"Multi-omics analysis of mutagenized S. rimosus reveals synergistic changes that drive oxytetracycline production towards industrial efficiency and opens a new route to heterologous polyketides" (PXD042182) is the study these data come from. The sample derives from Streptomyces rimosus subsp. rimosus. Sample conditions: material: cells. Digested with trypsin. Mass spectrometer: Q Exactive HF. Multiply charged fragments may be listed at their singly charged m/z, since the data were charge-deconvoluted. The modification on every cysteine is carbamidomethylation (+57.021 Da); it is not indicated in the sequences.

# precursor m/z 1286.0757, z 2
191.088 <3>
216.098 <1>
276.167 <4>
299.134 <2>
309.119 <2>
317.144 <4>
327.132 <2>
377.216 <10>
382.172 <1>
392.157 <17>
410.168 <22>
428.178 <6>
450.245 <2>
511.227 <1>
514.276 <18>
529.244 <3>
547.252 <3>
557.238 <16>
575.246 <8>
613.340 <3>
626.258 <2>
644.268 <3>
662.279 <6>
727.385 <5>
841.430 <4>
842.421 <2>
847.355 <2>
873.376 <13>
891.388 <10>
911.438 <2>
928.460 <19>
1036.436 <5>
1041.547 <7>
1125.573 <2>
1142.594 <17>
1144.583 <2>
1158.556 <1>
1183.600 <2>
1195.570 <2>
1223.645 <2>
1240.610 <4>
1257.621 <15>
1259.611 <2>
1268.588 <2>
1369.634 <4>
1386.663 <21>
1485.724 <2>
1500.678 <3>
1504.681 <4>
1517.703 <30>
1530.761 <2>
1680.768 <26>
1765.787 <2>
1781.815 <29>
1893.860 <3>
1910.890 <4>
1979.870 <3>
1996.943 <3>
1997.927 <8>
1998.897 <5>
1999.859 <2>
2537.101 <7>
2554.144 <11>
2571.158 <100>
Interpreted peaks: y2 +TR 276.167, y3 +T 377.216, y4 +H 514.276, y5 +V 613.340, y6 +N 727.385, y7 +N 841.430, y8 +S 928.460, y9 +L 1041.547, y10 +T 1142.594, y11 +D 1257.621, y12 +E 1386.663, y13 +M 1517.703, y14 +Y 1680.768, y15 +T 1781.815, b4 327.132, b5 +T 428.178, b6 +F 575.246, b7 +S 662.279, b9 +QT 891.388, y8-NH3 911.438, y10-NH3 1125.573, y12-NH3 1369.634, y13-NH3 1500.678, y17-NH3 1979.870, b4-H2O 309.119, b5-H2O 410.168, b6-H2O 557.238, b7-H2O 644.268, b9-H2O 873.376, b10-H2O 1036.436, a4 299.134, a6 547.252, precursor 2571.158, internal-SQ 216.098, internal-SQT 317.144
Likeliest peptide: [Gln->pyro-Glu]-QAGSTFSQTYMEDTLSNNVHTTR (99%)
Molecular formula: C107H163N31O41S | Monoisotopic mass: 2570.1343 Da | Mass error: +1.0 ppm | Bonds covered: 18 of 22 | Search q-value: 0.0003 | Protein: NAD-specific glutamate dehydrogenase (gdhB2, A0ABY3Z564) | Position in protein: 721-743 | Stretches of unproven order: Q1-S4, T22-R23